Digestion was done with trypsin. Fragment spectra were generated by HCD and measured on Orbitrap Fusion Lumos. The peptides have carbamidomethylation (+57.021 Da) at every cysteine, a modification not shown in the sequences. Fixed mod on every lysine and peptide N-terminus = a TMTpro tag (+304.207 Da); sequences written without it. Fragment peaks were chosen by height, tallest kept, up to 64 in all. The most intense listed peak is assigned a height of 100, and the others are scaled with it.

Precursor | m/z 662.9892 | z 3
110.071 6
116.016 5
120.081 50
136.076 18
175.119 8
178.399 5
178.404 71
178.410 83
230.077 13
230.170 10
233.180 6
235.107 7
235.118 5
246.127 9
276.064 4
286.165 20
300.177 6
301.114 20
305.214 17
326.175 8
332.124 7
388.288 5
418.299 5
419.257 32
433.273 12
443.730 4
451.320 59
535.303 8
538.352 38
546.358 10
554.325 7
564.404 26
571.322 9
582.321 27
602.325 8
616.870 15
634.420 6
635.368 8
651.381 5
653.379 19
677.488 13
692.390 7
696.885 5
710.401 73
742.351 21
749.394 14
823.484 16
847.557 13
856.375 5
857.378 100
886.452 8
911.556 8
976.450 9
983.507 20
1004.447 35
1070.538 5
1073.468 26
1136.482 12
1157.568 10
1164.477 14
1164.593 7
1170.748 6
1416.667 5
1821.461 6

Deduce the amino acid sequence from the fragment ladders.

The precursor sits at m/z 662.9892 with charge 3+, so the neutral mass is 1985.946 Da.

y ladder (C-terminus first), start = water + proton (19.018):
y1 451.320: +432.302 = K(+304.21)
y2 538.352: +87.032 = S
y3 653.379: +115.027 = D
y4 710.401: +57.022 = G
y5 823.484: +113.083 = L/I
y6 983.507: +160.023 = C(+57.02)
Step from the final y ion to the whole peptide (MH+): 1003.45 = a gap of unknown composition

b series, N-terminal residue first, counted from a proton (1.007):
b1 419.257: +418.250 = N with the terminal +304.21
b2 582.321: +163.064 = Y
b3 742.351: +160.030 = C(+57.02)
b4 857.378: +115.027 = D
b5 1004.447: +147.069 = F
b6 1164.477: +160.030 = C(+57.02)

Calculated mass 1985.947 Da; matched peptide NYCDFCLGDSK. Telling L from I takes more than these masses.

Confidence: 0.99
Matched peaks:
| m/z | ion |
|---|---|
| 120.081 | Imm-F |
| 136.076 | Imm-Y |
| 276.064 | int(CD) |
| 305.214 | tag ion |
| 419.257 | b(1) |
| 451.320 | y(1) |
| 538.352 | y(2) |
| 554.325 | a(2) |
| 582.321 | b(2) |
| 635.368 | y(3)-H2O |
| 653.379 | y(3) |
| 692.390 | y(4)-H2O |
| 710.401 | y(4) |
| 742.351 | b(3) |
| 823.484 | y(5) |
| 857.378 | b(4) |
| 976.450 | a(5) |
| 983.507 | y(6) |
| 1004.447 | b(5) |
| 1136.482 | a(6) |
| 1164.477 | b(6) |